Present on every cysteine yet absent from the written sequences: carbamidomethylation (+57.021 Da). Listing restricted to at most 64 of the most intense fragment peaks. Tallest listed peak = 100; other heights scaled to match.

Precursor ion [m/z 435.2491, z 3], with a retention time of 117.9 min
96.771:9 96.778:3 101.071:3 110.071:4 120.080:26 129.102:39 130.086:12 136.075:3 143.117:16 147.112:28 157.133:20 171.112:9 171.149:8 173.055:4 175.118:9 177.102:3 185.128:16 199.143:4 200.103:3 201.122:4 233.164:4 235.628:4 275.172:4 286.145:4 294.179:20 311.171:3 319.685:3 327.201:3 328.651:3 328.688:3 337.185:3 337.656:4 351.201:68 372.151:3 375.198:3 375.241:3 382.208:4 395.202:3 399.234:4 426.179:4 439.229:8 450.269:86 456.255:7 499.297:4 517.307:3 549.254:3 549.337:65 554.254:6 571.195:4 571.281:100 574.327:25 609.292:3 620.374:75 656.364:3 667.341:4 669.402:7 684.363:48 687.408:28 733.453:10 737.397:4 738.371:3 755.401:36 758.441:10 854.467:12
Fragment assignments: {"147.112": "y1", "294.179": "y2", "351.201": "y3", "450.269": "y4", "549.337": "y5", "275.172": "y5^2+", "620.374": "y6", "733.453": "y7", "399.234": "b4", "456.255": "b5", "571.281": "b6", "286.145": "b6^2+", "684.363": "b7", "755.401": "b8", "854.467": "b9", "129.102": "y1-H2O", "130.086": "y1-NH3", "382.208": "b4-NH3", "439.229": "b5-NH3", "554.254": "b6-NH3", "667.341": "b7-NH3", "737.397": "b8-H2O", "738.371": "b8-NH3", "143.117": "int. AV-CO", "157.133": "int. IA-CO", "171.112": "int. AV", "171.149": "int. VV-CO", "173.055": "int. GD", "185.128": "int. IA", "199.143": "int. VV", "200.103": "int. AQ", "327.201": "int. AVVG", "372.151": "int. AQGD", "101.071": "Imm-Q", "120.080": "Imm-F"}
Top candidate: KAAQGDIAVVGFK (confident)
Theoretical neutral mass: 1302.7296 Da; Precursor error: -3.2 ppm; Explained intensity: 82%; Backbone bonds with an ion: 9 of 12; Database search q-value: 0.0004; Order taken from the database: K1-Q4

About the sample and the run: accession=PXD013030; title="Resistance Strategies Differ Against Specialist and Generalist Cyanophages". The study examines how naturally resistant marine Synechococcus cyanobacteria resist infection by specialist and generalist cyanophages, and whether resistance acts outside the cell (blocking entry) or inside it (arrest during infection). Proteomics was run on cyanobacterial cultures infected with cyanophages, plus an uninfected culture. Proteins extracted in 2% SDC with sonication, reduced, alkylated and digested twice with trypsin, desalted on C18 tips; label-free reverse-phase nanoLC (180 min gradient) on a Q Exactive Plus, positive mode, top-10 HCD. The proteins were cleaved with trypsin. Fragmentation was carried out by HCD.